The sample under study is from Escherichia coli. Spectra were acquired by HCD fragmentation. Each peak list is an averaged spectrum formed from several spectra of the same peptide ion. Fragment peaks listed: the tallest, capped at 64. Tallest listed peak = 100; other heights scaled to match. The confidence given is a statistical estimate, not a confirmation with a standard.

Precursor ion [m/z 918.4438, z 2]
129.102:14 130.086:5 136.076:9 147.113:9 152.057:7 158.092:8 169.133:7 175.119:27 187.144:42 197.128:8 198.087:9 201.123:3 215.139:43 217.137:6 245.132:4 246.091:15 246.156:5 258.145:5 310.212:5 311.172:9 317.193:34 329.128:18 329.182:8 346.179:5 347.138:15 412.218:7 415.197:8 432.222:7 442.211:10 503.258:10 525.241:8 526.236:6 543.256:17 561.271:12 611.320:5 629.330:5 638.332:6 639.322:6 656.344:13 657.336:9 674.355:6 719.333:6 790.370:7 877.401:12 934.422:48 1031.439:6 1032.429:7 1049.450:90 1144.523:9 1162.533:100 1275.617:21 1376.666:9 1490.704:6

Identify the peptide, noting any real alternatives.
TLMNTIIN(deam)GSASEADAAR
Match confidence: 99%
Alternatives: -

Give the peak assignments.
- 158.092: y1-NH3
- 175.119: y1
- 187.144: a2
- 197.128: b2-H2O
- 215.139: b2
- 217.137: internal-LM-CO
- 245.132: internal-LM
- 246.091: internal-MN
- 246.156: y2
- 311.172: internal-NTI-H2O
- 317.193: y3
- 329.128: internal-MNT-H2O
- 329.182: internal-NTI
- 346.179: b3
- 347.138: internal-MNT
- 415.197: y4-NH3
- 432.222: y4
- 442.211: b4-H2O
- 503.258: y5
- 543.256: b5-H2O
- 561.271: b5
- 656.344: b6-H2O
- 657.336: b6-H2O isotope
- 674.355: b6
- 719.333: y7
- 790.370: y8
- 877.401: y9
- 934.422: y10
- 1031.439: y11-H2O
- 1032.429: y11-NH3
- 1049.450: y11
- 1144.523: y12-H2O
- 1162.533: y12
- 1275.617: y13
- 1376.666: y14
- 1490.704: y15

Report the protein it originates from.
Stringent starvation protein A (sspA, P0ACA3), residues 112 to 129.

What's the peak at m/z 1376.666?
You are looking at y14 at m/z 1376.666, which corresponds to the last 14 residues (TIINGSASEADAAR), charge 1+.

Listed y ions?
y1, y2, y3, y4, y5, y7, y8, y9, y10, y11, y12, y13, y14 and y15.

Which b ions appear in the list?
b2, b3, b5 and b6.